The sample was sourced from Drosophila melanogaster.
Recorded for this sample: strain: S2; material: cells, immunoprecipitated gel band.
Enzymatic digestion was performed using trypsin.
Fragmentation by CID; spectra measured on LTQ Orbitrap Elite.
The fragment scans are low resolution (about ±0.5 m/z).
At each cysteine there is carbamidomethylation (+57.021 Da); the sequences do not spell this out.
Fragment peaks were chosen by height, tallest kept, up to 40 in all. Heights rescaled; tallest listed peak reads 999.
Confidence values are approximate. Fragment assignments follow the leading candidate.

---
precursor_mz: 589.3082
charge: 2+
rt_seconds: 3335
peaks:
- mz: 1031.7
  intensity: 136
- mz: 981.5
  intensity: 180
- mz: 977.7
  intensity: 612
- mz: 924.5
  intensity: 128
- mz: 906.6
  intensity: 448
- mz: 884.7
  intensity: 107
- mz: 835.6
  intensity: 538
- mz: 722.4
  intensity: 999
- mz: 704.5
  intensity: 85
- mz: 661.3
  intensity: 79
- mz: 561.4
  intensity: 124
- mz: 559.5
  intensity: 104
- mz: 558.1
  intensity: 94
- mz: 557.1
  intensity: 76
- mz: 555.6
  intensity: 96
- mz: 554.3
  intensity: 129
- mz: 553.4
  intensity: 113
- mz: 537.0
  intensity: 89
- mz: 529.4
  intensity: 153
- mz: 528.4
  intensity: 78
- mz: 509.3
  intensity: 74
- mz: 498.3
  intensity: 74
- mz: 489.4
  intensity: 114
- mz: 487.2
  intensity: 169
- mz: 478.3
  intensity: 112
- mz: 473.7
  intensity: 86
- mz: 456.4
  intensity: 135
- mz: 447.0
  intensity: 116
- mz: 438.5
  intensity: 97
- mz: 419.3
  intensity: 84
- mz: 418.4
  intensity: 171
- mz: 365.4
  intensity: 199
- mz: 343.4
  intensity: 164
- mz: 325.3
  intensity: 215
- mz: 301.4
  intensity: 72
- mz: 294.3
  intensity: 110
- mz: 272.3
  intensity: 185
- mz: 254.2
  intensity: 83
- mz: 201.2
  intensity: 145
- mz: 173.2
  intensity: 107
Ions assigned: y2 +M[Oxidation]K 294.3, y3 +A 365.4, y4 +I 478.3, y6 +ED 722.4, y7 +L 835.6, y7++ 418.4, y8 +A 906.6, y9 +A 977.7, y9++ 489.4, b2 +SL 201.2, b3 +A 272.3, b4 +A 343.4, b5 +L 456.4, b9 884.7, b10 +M[Oxidation] 1031.7, y6-H2O 704.5, y10-H2O++ 537.0, b3-H2O 254.2, b4-H2O 325.3, b5-H2O 438.5, a2 173.2
Candidates, best first:
1. SLAALEDIAM[Oxidation]K (99%)
Mods: oxidation on M10
Elemental formula: C50H88N12O18S
Theoretical neutral mass: 1176.6060 Da
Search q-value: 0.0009
Peptide ends: one end was not made by the enzyme